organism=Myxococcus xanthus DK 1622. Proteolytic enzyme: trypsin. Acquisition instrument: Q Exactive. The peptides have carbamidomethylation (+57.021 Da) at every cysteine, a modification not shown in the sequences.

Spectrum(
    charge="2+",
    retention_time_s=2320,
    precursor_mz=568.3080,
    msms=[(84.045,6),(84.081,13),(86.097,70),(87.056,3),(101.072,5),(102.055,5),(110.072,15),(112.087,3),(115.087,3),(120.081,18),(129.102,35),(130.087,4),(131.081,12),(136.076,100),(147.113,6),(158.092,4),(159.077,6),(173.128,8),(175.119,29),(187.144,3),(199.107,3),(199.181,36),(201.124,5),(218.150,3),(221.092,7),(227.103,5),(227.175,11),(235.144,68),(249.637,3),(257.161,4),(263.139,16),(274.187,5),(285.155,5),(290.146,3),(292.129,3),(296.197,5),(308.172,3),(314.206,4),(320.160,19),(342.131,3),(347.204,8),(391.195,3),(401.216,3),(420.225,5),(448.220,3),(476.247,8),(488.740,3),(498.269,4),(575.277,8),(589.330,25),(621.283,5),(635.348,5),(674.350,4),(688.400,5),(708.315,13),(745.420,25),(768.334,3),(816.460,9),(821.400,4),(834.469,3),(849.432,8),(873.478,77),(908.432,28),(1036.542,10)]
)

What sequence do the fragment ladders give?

The precursor has m/z 568.3080 and charge 2+, which gives a neutral mass of 1134.601 Da.

y ladder as read from the C-terminus, with water plus a proton (19.018) as the base:
y1 175.119: +156.101 = R
y3 347.204: +172.085 = possibly A + T (order not shown)
y4 476.247: +129.043 = E
y5 589.330: +113.083 = L/I
y6 688.400: +99.070 = V
y7 745.420: +57.020 = G
y8 816.460: +71.040 = A
y9 873.478: +57.018 = G
y10 1036.542: +163.064 = Y
Last y ion to whole peptide (MH+): 99.07 = V

b ions: N-terminus first, starting mass one proton (1.007):
b2 263.139: +262.132 = possibly V + Y (order not shown)
b3 320.160: +57.021 = G
b4 391.195: +71.035 = A
b5 448.220: +57.025 = G

So far the sequence reads VYGAGVLE[172.085]R, with masses in place of the unread parts. L = Leu or Ile.

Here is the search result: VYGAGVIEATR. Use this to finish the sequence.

AT accounts for the 172.085 gap (calc. 172.085).
Calculated mass 1134.603 Da; observed 1134.601 Da.

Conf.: 99%
Assigned peaks:
imm Y	136.076
y9+	873.478
imm L/I	86.097
a2+	235.144
y1+	175.119
y7+	745.420
y5+	589.330
b3+	320.160
b2+	263.139
y10+	1036.542
y8+	816.460
y3+	347.204
y4+	476.247
int(YG)	221.092
imm E-H2O	84.045
int(GAGV)	285.155
imm E	102.055
y6+	688.400
a5+	420.225
y1-NH3+	158.092
imm R-NH3	112.087
b4+	391.195
int(YGA)	292.129
b5+	448.220
Probable co-eluting peptide: LISLSTETDR [z=2] - b2+ 227.175, y2+ 290.146, b3+ 314.206, y5+ 621.283, y6+ 708.315, y7+ 821.400, y8+ 908.432